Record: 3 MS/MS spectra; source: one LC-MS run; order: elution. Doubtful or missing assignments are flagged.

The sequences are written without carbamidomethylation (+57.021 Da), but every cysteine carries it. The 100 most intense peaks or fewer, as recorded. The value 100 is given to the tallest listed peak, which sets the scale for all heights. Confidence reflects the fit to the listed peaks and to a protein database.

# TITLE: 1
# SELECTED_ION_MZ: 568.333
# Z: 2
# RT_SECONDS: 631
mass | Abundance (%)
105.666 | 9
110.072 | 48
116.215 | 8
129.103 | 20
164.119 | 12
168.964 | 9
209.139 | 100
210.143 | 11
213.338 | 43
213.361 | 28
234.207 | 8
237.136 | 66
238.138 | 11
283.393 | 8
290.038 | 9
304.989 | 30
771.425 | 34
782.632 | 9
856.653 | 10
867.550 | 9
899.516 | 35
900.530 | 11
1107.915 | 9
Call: HVKPTVAQQK
Confidence in the match: 60%
Ion assignments: y7 (771.425) | y8 (899.516) | b2 (237.136) | y1-H2O (129.103) | a2 (209.139) | Imm-H (110.072) | a2 isotope (210.143) | b2 isotope (238.138)

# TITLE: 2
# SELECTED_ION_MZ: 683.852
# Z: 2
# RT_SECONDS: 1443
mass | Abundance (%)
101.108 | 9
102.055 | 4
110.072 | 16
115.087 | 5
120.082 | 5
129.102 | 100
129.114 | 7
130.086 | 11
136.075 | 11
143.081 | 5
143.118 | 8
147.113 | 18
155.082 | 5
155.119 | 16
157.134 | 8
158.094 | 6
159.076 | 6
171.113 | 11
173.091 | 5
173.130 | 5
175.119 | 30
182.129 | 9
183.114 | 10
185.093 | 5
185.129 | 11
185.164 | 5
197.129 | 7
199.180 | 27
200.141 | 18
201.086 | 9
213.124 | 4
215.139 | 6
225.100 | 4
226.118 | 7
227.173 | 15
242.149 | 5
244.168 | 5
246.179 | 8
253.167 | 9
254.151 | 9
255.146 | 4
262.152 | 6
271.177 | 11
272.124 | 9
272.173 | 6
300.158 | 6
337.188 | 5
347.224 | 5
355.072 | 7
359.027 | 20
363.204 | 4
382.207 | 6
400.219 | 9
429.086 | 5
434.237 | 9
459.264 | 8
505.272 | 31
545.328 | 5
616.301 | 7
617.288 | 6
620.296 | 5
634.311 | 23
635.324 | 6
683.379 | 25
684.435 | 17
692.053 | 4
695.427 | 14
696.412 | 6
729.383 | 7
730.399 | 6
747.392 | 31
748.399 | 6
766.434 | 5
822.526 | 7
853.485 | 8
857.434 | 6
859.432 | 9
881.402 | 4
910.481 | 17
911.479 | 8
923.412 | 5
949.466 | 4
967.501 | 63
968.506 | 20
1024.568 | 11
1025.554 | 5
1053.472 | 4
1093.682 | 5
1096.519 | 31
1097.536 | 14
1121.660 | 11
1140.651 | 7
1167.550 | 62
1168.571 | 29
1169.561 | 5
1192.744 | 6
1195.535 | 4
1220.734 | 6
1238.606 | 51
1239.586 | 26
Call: KAAEGYLEAATSR
Confidence in the match: 99%
Protein: Heparin-binding hemagglutinin (hbhA, P9WIP9)
Ion assignments: y1 (175.119) | y2 (262.152) | y3 (363.204) | y4 (434.237) | y5 (505.272) | y6 (634.311) | y7 (747.392) | y9 (967.501) | y10 (1096.519) | y11 (1167.550) | y12 (1238.606) | b2 (200.141) | b3 (271.177) | b4 (400.219) | b6 (620.296) | y1-NH3 (158.094) | y6-H2O (616.301) | y6-NH3 (617.288) | y7-H2O (729.383) | y9-H2O (949.466) | b2-H2O (182.129) | b2-NH3 (183.114) | b3-H2O (253.167) | b3-NH3 (254.151) | b4-H2O (382.207) | a1 (101.108) | int. AA-CO (115.087) | int. AA (143.081) | int. AT-H2O (155.082) | int. AT (173.091) | int. AE (201.086) | int. AAE (272.124) | Imm-E (102.055) | Imm-R (129.114) | Imm-Y (136.075) | y7 isotope (748.399) | y9 isotope (968.506)

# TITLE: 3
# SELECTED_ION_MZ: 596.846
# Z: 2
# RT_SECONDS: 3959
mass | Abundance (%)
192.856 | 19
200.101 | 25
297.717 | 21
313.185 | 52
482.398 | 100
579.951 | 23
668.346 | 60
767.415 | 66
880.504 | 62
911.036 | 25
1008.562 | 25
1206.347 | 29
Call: IAQLVAGAFFR
Confidence in the match: 90%
Protein: Uncharacterized protein Rv2581c (Rv2581c, P9WMW3)
Ion assignments: y6 (668.346) | y7 (767.415) | y8 (880.504) | y9 (1008.562) | b3 (313.185) | int. AQ (200.101)

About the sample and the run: Species: Mycobacterium tuberculosis. The sample: material: cells; medium: Middlebrook 7H9 with OADC; extract: whole-cell lysate, in-gel trypsin digest. The protein sample was treated with trypsin for digestion. Note that the instrument was Q Exactive.